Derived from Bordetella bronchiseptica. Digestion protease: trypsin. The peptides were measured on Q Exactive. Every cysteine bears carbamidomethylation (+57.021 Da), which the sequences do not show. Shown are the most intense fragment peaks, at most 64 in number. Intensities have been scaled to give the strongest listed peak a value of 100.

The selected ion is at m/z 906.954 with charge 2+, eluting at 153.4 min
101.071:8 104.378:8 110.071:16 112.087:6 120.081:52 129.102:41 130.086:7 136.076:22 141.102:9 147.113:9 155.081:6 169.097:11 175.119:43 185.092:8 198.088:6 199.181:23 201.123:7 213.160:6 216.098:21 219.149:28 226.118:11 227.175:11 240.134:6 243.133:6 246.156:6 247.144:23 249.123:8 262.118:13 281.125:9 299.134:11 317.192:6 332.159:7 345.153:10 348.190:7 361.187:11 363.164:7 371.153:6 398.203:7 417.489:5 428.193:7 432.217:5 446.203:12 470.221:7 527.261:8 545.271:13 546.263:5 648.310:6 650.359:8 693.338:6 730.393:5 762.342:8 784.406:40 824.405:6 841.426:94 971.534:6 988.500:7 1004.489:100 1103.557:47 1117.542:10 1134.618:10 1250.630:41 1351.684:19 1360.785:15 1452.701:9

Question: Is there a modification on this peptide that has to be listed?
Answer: No, none to report.

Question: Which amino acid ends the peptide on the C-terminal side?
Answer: Arginine, written R.

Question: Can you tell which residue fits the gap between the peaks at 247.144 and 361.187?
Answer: The interval measures 114.043 and matches asparagine (N), residue mass 114.043.

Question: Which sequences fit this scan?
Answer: VFNTTFVYGPGGQQAAR, 0.99

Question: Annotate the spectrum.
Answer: 1004.489 = y10+, 841.426 = y9+, 120.081 = imm(F), 1103.557 = y11+, 175.119 = y1+, 1250.630 = y12+, 784.406 = y8+, 219.149 = a2+, 247.144 = b2+, 136.076 = imm(Y), 216.098 = int. NT, 1351.684 = y13+, 262.118 = int. FN, 545.271 = b5-H2O+, 361.187 = b3+, 345.153 = int. FNT-H2O, 249.123 = int. TF, 101.071 = imm(Q), 348.190 = int. TFV, 363.164 = int. FNT, 824.405 = y9-NH3+, 246.156 = y2+, 155.081 = int. GP, 198.088 = int. NT-H2O, 317.192 = y3+, 112.087 = imm(R-NH3)

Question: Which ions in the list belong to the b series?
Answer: b2 and b3.

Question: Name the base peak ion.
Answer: The ion observed at m/z 1004.489 is y10+. It represents the last 10 residues (YGPGGQQAAR), charge 1+.

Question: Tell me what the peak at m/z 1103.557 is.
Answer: The signal at m/z 1103.557 corresponds to y11+, namely the last 11 residues (VYGPGGQQAAR), charge 1+.